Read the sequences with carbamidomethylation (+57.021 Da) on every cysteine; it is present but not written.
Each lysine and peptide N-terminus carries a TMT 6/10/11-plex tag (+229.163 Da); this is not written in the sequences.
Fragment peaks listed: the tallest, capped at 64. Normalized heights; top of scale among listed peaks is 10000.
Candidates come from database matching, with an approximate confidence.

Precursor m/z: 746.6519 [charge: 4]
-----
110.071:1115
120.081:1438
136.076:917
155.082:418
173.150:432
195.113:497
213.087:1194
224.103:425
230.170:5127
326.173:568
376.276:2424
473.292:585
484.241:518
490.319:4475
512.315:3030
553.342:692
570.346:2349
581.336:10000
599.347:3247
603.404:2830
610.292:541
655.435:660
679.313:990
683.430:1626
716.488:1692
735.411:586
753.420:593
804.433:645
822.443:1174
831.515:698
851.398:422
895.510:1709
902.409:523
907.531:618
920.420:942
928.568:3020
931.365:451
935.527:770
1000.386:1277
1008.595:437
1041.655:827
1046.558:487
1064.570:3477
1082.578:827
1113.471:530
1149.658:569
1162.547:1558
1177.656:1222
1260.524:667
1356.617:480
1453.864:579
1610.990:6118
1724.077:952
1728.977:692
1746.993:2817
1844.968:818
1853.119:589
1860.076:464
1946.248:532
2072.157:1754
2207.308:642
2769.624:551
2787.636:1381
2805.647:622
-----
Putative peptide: RGS[+79.9663]SPGS[+79.9663]LEIPKDLPDILNK
Confidence in the match: 50%
Competing matches: RGSS[+79.9663]PGS[+79.9663]LEIPKDLPDILNK 25%; RGS[+79.9663]S[+79.9663]PGSLEIPKDLPDILNK 25%
The doubt is over which residue is modified.
Source protein: Ral GTPase-activating protein subunit alpha-1 (RALGAPA1, Q6GYQ0)
Protein positions: 858-877
Taxon: Homo sapiens
Matched peaks for the first candidate: int(PG) at 155.082 | int(PD) at 213.087 | tag ion at 230.170 | int(DLP) at 326.173 | y1 at 376.276 | y2-NH3 at 473.292 | y2 at 490.319 | b3-H3PO4 at 512.315 | int(PKD) at 570.346 | b4-H3PO4 at 599.347 | y3 at 603.404 | b3 at 610.292 | b4-H2O at 679.313 | int(IPKD) at 683.430 | y4 at 716.488 | b6-H3PO4 at 753.420 | y5 at 831.515 | b6 at 851.398 | int(PKDLPD) at 895.510 | b7-H3PO4 at 920.420 | y6 at 928.568 | b7-H2O at 1000.386 | y7 at 1041.655 | b8-H2O at 1113.471 | b9-H3PO4 at 1162.547 | b9 at 1260.524 | y10 at 1610.990 | y11 at 1724.077 | b13-H3PO4 at 1844.968 | y12 at 1853.119

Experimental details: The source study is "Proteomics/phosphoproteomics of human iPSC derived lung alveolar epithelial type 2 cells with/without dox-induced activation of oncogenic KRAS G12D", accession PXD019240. The sample analysed here came from Homo sapiens. Experimental condition: strain: iPSC line with NKX2-1 GFP and SFTPC tdTomato reporters; material: iPSC-derived alveolar epithelial type 2 cells; genotype: doxycycline-inducible KRAS G12D in AAVS1; extract: phosphopeptide enrichment; tmt mix: doxycycline vs vehicle. Proteins were digested with trypsin. For these measurements the instrument was Q Exactive HF-X. Charge deconvolution was applied to those fragments whose charge was readable.